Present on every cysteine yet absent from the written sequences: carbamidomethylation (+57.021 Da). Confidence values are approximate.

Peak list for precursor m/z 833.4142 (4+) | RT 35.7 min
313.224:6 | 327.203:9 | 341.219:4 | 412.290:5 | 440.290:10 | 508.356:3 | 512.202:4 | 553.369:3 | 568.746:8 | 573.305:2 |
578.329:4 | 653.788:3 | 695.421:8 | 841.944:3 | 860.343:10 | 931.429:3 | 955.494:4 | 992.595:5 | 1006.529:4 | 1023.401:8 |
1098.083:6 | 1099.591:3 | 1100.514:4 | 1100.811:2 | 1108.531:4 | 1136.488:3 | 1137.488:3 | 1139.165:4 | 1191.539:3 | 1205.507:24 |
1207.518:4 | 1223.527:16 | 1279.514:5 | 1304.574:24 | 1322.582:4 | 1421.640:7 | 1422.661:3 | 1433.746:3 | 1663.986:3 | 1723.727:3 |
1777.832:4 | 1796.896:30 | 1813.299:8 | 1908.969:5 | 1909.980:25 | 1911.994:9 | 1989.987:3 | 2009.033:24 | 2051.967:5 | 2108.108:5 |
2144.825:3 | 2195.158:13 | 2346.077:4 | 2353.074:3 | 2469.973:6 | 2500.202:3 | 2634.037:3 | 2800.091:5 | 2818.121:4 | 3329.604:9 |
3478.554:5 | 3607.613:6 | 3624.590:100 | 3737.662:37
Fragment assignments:
* 327.20 = internal VLN
* 512.20 = b8^2
* 568.75 = b9^2
* 573.31 = y5
* 841.94 = y14^2
* 860.34 = b7
* 955.49 = y16^2
* 1023.40 = b8
* 1098.08 = y19^2
* 1136.49 = b9
* 1137.49 = b9 13C
* 1205.51 = b10-18
* 1223.53 = b10
* 1304.57 = b11-18
* 1322.58 = b11
* 1421.64 = b12
* 1777.83 = b15
* 1796.90 = y15
* 1909.98 = y16
* 2009.03 = y17
* 2108.11 = y18
* 2195.16 = y19
Matches: {"RMPCAEDYLSVVLNQ[Deamidated]LCVLHEKTPVSDR": 0.50, "RMPCAEDYLSVVLN[Deamidated]QLCVLHEKTPVSDR": 0.35}
The fragments leave the site open.
From protein: Albumin (ALB, P02768)
Organism: Homo sapiens
Measured neutral mass: 3329.628 Da

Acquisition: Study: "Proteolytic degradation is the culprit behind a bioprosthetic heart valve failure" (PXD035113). Sample: Homo sapiens. Leaflet tissue homogenised in T-PER with protease inhibitors, acetone precipitation, urea, DTT/iodoacetamide, trypsin digestion, C18 ZipTip desalting; nanoUHPLC C18 (Bruker Fifteen column), timsTOF Pro DDA-PASEF, positive mode. The enzyme used for digestion was trypsin.